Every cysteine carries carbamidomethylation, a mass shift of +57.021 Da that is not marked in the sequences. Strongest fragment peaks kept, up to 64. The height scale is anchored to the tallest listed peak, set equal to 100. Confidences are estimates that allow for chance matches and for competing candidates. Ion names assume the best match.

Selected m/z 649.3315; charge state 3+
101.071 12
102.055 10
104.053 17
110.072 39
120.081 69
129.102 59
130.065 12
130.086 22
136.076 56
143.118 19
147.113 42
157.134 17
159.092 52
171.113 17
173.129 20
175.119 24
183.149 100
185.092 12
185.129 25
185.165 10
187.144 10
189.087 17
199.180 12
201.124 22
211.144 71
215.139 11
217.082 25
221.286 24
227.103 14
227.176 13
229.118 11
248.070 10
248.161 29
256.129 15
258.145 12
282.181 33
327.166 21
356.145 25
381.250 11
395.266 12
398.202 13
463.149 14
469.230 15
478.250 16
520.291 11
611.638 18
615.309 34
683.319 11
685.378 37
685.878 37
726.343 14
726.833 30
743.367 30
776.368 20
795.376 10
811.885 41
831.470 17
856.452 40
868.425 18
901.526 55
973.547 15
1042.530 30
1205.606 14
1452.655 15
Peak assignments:
- 147.11: y1 +K
- 248.16: y2 +T
- 478.25: y4 +TE
- 615.31: y5 +H
- 743.37: y6 +Q
- 856.45: y7 +L
- 1042.53: y8 +W
- 683.32: y10^2 +CY
- 1452.66: y11 +S
- 726.83: y11^2
- 776.37: y12^2 +V
- 811.89: y13^2 +A
- 868.43: y14^2 +I
- 611.64: y15^3 +P
- 211.14: b2 +LP
- 395.27: b4 +IA
- 129.10: y1-H2O
- 130.09: y1-NH3
- 726.34: y6-NH3
- 183.15: a2
- 143.12: AV-CO internal
- 157.13: IA-CO internal
- 171.11: AV internal
- 185.13: IA internal
- 248.07: SC internal
- 258.15: AVS internal
- 282.18: PIA internal
- 381.25: PIAV internal
- 101.07: Imm-Q
- 102.06: Imm-E
- 110.07: Imm-H
- 136.08: Imm-Y
- 159.09: Imm-W
Hits:
#1 LPIAVSCYWLQHTETK (0.99)
Chemical formula: C89H136N22O25S
Theoretical neutral mass: 1944.9768 Da
Error: -2.1 ppm
Cleavages seen: 13 of 15
From protein: Single-strand DNA endonuclease ASTE1 (ASTE1, Q2TB18)
Protein positions: 464-479
Neutral mass: 1944.973 Da
Order not shown by the fragments: C7-Y8, T13-E14

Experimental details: The sample material stems from Homo sapiens. Recorded for this sample: material: bladder tissue; method: LC-MS/MS, Q Exactive HF. Protease: trypsin. Dissociation method: HCD.